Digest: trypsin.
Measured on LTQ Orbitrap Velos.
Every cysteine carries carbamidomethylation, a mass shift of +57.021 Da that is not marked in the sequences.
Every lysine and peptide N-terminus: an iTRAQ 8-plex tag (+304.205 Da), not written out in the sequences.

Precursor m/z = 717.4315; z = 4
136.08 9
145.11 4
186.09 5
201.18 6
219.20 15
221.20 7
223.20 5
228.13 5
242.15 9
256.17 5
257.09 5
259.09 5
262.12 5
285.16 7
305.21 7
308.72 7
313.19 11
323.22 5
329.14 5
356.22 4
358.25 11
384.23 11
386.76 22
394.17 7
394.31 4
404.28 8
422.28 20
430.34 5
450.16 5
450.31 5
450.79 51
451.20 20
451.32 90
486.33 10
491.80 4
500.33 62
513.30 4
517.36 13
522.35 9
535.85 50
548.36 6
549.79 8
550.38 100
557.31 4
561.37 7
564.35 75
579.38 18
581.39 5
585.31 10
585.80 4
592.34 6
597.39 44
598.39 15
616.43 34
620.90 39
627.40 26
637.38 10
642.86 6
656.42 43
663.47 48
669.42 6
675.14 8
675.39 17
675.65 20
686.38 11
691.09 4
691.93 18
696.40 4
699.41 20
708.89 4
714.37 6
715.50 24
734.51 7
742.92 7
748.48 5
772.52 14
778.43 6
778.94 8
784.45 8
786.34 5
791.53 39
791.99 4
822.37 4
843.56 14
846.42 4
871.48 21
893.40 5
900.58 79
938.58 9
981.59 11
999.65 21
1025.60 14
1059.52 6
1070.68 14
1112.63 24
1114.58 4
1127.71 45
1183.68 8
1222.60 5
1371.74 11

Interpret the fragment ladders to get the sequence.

Precursor at m/z 717.4315 and 4+, hence neutral mass 2865.697 Da.

Starting from water plus a proton (19.018), the y series reads from the C-terminus:
y1 451.32: +432.30 = K(+304.21)
y2 550.38: +99.06 = V
y3 663.47: +113.09 = L/I
y4 734.51: +71.04 = A
y5 791.53: +57.02 = G
y6 938.58: +147.05 = M(+15.99)
y7 1025.60: +87.02 = S
y8 1112.63: +87.03 = S
y9 1183.68: +71.05 = A
y11 1371.74: +188.06 = possibly G + M, or S + T (order not shown)
Step from the last y ion to MH+: 1494.96 = an open gap

Beginning at a proton (1.007), read the b ions from the N-terminus:
b1 404.28: +403.27 = V with the terminal +304.21
b2 517.36: +113.08 = L/I
b3 616.43: +99.07 = V
b4 715.50: +99.07 = V
b5 772.52: +57.02 = G
b6 843.56: +71.04 = A
b7 900.58: +57.02 = G
b8 999.65: +99.07 = V
b9 1070.68: +71.03 = A
b10 1127.71: +57.03 = G

From b 1127.71, y 1371.74 and the neutral mass: 368.26 = an open gap

These singly charged ions give only part of the sequence: VLVVGAGVAG[368.26][188.06]ASSM(ox)GALVK. L is written for L/I.

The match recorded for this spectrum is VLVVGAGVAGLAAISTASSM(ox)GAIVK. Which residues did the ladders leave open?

The gap of 368.26 is LAAI, calculated 368.242.
The gap of 188.06 is ST, calculated 188.080.
Total: 2865.682 Da calculated, 2865.697 Da from the precursor.

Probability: 99%
Ions assigned: 186.09 -> int. GAG, 228.13 -> int. VGA, 242.15 -> int. AGL, 256.17 -> int. VVG, 285.16 -> int. VGAG, 305.21 -> whole tag, 313.19 -> int. AGLA, 404.28 -> b1, 451.32 -> y1, 513.30 -> y7²⁺, 517.36 -> b2, 550.38 -> y2, 592.34 -> y9²⁺, 616.43 -> b3, 642.86 -> y10²⁺, 663.47 -> y3, 686.38 -> y11²⁺, 715.50 -> b4, 734.51 -> y4, 742.92 -> y12²⁺, 772.52 -> b5, 778.43 -> y13²⁺, 791.53 -> y5, 843.56 -> b6, 900.58 -> b7, 938.58 -> y6, 999.65 -> b8, 1025.60 -> y7, 1070.68 -> b9, 1112.63 -> y8, 1127.71 -> b10, 1183.68 -> y9, 1371.74 -> y11